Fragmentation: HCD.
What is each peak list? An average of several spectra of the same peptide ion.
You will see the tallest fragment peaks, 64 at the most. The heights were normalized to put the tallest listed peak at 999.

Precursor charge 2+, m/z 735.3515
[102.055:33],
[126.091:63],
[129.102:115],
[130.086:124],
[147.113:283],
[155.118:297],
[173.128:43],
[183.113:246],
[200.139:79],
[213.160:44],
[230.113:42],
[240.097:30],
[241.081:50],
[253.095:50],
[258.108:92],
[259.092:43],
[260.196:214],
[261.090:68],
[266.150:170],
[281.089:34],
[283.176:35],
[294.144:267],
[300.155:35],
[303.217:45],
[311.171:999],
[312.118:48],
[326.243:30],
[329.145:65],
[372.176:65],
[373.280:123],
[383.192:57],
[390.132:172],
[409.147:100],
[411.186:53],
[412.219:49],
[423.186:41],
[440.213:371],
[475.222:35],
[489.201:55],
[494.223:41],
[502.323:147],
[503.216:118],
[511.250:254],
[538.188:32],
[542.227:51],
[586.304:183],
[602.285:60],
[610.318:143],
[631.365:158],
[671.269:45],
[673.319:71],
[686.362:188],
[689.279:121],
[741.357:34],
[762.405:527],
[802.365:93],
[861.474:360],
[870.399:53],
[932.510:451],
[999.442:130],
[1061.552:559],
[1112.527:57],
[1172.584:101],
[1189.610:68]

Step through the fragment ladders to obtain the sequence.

Precursor record: m/z 735.3515 | charge 2+ | neutral mass 1468.688 Da.

y-ion series, C-terminus onward, starting at 19.018 (water plus a proton):
y1 147.113: +128.095 = K
y2 260.196: +113.083 = L/I
y3 373.280: +113.084 = L/I
y4 502.323: +129.043 = E
y5 631.365: +129.042 = E
y6 762.405: +131.040 = M
y7 861.474: +99.069 = V
y8 932.510: +71.036 = A
y9 1061.552: +129.042 = E
y10 1189.610: +128.058 = Q
MH+ - last y ion: 280.09 = a gap, left open

We read the b series from the N-terminus, starting from a proton (1.007):
b 281.089: +280.082 = a gap, left open
b 409.147: +128.058 = Q
b 538.188: +129.041 = E

Putting the steps together: (280.082 Da)QEAVMEELLK. This is not a full sequence. I and L are not distinguished.

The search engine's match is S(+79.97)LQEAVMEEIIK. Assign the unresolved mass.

280.082 = S(+79.97)L (calculated 280.082)
Total: 1468.688 Da calculated, 1468.688 Da from the precursor.

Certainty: 0.99
Annotation: 102.055 immonium E; 129.102 y1-H2O; 130.086 y1-NH3; 147.113 y1; 183.113 b2-H3PO4; 230.113 internal-QE-CO; 240.097 internal-QE-H2O; 241.081 internal-EE-H2O; 253.095 a2; 258.108 internal-QE; 259.092 internal-EE; 260.196 y2; 261.090 internal-ME; 281.089 b2; 300.155 internal-EAV; 311.171 b3-H3PO4; 329.145 internal-QEA; 372.176 internal-EEI; 373.280 y3; 390.132 internal-MEE; 409.147 b3; 440.213 b4-H3PO4; 489.201 internal-VMEE; 502.323 y4; 503.216 internal-MEEI; 511.250 b5-H3PO4; 538.188 b4; 586.304 y10-H2O(2+); 610.318 b6-H3PO4; 631.365 y5; 686.362 precursor-H3PO4(2+); 741.357 b7-H3PO4; 762.405 y6; 861.474 y7; 870.399 b8-H3PO4; 932.510 y8; 999.442 b9-H3PO4; 1061.552 y9; 1112.527 b10-H3PO4; 1172.584 y10-NH3; 1189.610 y10